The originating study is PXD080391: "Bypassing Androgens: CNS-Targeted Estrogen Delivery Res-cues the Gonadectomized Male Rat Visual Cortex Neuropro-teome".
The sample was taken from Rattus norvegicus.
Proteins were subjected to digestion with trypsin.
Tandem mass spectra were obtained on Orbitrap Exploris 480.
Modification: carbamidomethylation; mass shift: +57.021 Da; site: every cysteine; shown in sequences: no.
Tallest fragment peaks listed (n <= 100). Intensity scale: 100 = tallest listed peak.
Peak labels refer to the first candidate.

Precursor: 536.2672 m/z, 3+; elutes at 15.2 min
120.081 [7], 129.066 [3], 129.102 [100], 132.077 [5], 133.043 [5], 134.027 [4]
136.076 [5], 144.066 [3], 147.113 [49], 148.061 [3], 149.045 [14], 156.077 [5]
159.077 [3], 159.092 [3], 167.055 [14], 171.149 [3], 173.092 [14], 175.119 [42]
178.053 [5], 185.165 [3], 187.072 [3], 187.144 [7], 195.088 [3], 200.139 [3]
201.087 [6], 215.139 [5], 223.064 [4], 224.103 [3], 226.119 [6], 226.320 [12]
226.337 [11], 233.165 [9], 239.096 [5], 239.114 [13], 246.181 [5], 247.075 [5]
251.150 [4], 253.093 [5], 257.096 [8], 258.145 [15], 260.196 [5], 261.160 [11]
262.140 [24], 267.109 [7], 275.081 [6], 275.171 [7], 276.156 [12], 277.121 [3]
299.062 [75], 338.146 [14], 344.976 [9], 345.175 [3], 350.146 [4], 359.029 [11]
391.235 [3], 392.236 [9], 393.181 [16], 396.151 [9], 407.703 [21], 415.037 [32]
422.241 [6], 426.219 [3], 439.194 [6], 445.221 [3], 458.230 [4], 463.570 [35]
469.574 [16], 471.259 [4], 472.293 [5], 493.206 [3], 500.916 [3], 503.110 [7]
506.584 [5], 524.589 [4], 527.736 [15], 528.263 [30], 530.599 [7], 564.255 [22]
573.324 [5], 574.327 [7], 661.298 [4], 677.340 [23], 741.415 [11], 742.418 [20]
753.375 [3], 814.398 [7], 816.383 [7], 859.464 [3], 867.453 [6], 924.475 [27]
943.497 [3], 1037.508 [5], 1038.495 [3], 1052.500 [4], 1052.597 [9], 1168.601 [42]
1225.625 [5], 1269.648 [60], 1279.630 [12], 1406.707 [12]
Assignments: a_2 (173.09); y_1 (175.12); b_2 (201.09); b_3 (338.15); b_4 (439.19); y_13^3 (469.57); y_10^2 (528.26); y_7-17 (753.38); y_8 (867.45); y_9 (924.48); y_10-18 (1037.51); y_10-17 (1038.50); y_11 (1168.60); y_12 (1269.65); y_13 (1406.71)
Peptide: AEHTLMGPGGSTHRR
Confidence: firm, 99%
Molecular formula: C65H107N25O21S
Precursor error: +0.2 ppm
Share of listed intensity explained: 25%
Bonds covered: 7 of 14
Source protein: ARF GTPase-activating protein GIT1 (Git1, Q9Z272)
Location: 497-511
Order not fixed by the main ion series: A1-E2, P8-R14
Probable second peptide in the scan: EEHLCTQR (2+, m/z 536.75): b_3 (396.15); y_4 (564.26); y_5 (677.34); y_6 (814.40)